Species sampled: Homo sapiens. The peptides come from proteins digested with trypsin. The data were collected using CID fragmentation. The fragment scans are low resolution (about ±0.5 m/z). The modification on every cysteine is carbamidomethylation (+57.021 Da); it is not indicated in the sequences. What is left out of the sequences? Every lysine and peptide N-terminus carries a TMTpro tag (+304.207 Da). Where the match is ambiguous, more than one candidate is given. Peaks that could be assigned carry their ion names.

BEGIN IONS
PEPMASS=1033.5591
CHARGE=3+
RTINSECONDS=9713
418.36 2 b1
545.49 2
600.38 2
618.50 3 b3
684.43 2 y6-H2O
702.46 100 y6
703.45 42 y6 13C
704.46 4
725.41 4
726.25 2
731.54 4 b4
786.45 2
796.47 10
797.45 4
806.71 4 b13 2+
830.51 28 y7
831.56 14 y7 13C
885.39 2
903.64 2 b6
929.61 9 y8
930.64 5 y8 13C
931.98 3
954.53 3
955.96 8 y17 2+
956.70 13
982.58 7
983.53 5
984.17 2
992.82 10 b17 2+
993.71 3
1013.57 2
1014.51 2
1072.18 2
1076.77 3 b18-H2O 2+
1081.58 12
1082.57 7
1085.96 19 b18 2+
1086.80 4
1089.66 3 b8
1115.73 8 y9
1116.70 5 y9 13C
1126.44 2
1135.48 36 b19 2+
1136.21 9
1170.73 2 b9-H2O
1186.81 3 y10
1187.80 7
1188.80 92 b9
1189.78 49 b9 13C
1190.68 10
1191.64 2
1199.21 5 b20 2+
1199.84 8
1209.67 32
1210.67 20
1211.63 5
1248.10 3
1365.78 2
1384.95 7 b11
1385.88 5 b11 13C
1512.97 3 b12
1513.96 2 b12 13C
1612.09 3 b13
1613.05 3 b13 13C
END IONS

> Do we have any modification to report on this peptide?
No reportable modification.

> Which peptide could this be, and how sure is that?
ISILGDEGVPVQVDGEAWVQPPGYIR
Confidence: high

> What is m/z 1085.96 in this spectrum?
That peak, m/z 1085.96, is b18 2+: the first 18 residues (ISILGDEGVPVQVDGEAW), charge 2+.

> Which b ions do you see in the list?
b1, b3, b4, b6, b8, b9, b11, b12, b13, b17, b18, b19 and b20.

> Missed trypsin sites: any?
Missed cleavages: none.